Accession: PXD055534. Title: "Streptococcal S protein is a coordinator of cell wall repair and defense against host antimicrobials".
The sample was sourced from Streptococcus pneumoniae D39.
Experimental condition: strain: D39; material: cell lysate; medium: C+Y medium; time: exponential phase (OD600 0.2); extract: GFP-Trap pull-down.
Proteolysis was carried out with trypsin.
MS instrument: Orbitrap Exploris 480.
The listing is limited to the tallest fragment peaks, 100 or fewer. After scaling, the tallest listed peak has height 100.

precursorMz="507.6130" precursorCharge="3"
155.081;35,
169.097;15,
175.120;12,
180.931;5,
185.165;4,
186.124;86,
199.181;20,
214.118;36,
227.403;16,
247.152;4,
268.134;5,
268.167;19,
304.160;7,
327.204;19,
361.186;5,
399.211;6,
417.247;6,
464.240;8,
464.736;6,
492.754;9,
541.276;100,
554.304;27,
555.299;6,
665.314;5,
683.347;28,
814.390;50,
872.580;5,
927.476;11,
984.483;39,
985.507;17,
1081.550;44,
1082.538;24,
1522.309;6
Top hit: NVLIPGIMEHIER [99%]
PTMs: none; Formula: C67H113N19O19S; Intensity explained: 78%; Protein: Carbamoyl phosphate synthase large chain (carB, Q04K48); Neutral mass: 1519.817 Da; Order not fixed by the main ion series: N1-V2
Fragment matches:
- y9++, 541.276
- a2+, 186.124
- y6+, 814.390
- y9+, 1081.550
- y8+, 984.483
- b2+, 214.118
- int. PG, 155.081
- y5+, 683.347
- y4+, 554.304
- int. IPG, 268.167
- b3+, 327.204
- y1+, 175.120
- y7+, 927.476
- y8++, 492.754
- y7++, 464.240
- y2+, 304.160
- y3+, 417.247